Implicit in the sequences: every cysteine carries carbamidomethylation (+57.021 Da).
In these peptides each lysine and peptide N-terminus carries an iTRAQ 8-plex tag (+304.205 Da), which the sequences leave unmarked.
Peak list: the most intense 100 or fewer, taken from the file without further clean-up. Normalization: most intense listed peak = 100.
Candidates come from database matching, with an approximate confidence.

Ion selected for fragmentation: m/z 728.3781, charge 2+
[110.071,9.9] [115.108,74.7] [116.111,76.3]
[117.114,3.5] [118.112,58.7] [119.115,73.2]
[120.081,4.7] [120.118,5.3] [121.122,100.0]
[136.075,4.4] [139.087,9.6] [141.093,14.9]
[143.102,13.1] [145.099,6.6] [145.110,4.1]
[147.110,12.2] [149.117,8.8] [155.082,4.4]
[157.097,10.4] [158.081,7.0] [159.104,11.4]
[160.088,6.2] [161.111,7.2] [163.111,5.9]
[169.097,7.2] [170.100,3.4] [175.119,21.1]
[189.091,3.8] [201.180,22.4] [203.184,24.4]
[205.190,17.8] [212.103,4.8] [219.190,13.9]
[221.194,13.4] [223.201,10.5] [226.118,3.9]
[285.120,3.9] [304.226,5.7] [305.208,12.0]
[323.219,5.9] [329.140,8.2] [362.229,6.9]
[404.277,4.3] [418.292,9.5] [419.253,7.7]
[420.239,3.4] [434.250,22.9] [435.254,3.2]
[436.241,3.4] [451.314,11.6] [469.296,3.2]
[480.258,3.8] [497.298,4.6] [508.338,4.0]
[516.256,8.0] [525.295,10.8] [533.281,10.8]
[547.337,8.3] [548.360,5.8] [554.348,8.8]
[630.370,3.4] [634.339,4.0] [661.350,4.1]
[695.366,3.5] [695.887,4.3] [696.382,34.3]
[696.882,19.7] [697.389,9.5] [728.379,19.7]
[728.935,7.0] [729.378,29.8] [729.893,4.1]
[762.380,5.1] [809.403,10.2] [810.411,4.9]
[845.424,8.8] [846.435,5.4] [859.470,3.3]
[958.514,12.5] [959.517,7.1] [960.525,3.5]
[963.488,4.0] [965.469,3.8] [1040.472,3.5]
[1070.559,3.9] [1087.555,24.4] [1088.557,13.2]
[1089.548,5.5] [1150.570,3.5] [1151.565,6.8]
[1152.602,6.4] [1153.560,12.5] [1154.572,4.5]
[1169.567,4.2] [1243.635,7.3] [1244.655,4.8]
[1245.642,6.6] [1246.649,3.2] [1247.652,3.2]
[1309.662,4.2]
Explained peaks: 175.12 is y1, 533.28 is y4, 634.34 is y5, 762.38 is y6, 434.25 is b1, 547.34 is b2, 516.26 is y4-NH3, 845.42 is y7-CH4SO, 958.51 is y8-CH4SO, 630.37 is b3-CH4SO, 696.38 is precursor-CH4SO²⁺, 728.38 is precursor²⁺, 115.11 is tag reporter, 116.11 is tag reporter, 117.11 is tag reporter, 118.11 is tag reporter, 119.12 is tag reporter, 120.12 is tag reporter, 121.12 is tag reporter, 435.25 is b1 iso1, 696.88 is precursor-CH4SO²⁺ iso1, 697.39 is precursor-CH4SO²⁺ iso2, 959.52 is y8-CH4SO iso1, 960.53 is y8-CH4SO iso2
Sequence: ELM[Oxidation]QTPNFR
Conf.: 0.90
PTMs: oxidation on M3
Theoretical neutral mass: 1454.7495 Da
Precursor mass error: -5.4 ppm
Cleavages seen: 6 of 8
Order taken from the database: P6-F8

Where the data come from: The material is from Sus scrofa domesticus. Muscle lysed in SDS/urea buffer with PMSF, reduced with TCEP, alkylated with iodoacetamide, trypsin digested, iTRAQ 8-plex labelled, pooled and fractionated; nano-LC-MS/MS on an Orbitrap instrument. Recorded for this sample: run type: fraction series; strain: Duroc x Landrace x Large White crossbred; material: longissimus dorsi skeletal muscle; multiplexed diets: control (1.31% lysine), lysine deficiency (0.83% lysine), lysine rescue, pooled reference; fraction: 14. Protease for the digest: trypsin. Spectra from Orbitrap Fusion, fragmentation method HCD.